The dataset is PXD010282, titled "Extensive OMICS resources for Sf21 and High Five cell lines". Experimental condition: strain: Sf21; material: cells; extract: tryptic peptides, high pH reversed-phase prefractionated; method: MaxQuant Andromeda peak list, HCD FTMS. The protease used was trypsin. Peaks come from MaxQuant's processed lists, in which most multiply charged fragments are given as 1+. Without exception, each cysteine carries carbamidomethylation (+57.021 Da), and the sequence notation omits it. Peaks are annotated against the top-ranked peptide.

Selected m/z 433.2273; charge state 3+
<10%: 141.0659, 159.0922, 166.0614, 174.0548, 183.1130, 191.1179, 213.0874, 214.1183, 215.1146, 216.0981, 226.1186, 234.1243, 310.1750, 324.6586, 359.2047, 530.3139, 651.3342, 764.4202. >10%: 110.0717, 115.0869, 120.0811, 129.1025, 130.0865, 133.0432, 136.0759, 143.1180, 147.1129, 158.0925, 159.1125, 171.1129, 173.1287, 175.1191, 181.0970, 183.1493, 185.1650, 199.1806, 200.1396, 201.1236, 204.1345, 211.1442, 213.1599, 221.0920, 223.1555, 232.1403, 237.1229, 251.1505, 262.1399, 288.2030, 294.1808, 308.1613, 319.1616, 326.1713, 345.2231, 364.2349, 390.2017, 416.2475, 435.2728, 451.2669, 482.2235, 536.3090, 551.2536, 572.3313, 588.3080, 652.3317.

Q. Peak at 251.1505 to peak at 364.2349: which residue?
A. Taking the difference yields 113.0844, in agreement with leucine or isoleucine (L/I), residue mass 113.0841.

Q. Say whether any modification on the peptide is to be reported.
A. No, nothing to report.

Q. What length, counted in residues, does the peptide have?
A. It contains 11 residues.

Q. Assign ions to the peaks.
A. 175.1191 y1, 232.1403 y2, 345.2231 y3, 588.3080 y5, 251.1505 b2, 364.2349 b3, 451.2669 b4, 158.0925 y1-NH3, 215.1146 y2-NH3, 223.1555 a2, 110.0717 imm H, 133.0432 imm C(cam)

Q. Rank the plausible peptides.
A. HIISVCNEIGR
Assignment confidence: very strong

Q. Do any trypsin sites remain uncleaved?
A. The peptide contains none.

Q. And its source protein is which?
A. ATP synthase subunit gamma (LOC118279259, A0A2H1WBL5, Spodoptera frugiperda), residues 145 to 155; number of other genes with the same peptide: 1.

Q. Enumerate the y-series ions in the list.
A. y1, y2, y3 and y5.

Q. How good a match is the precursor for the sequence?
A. m/z calculated: 433.2276. Resulting error: -0.6 ppm.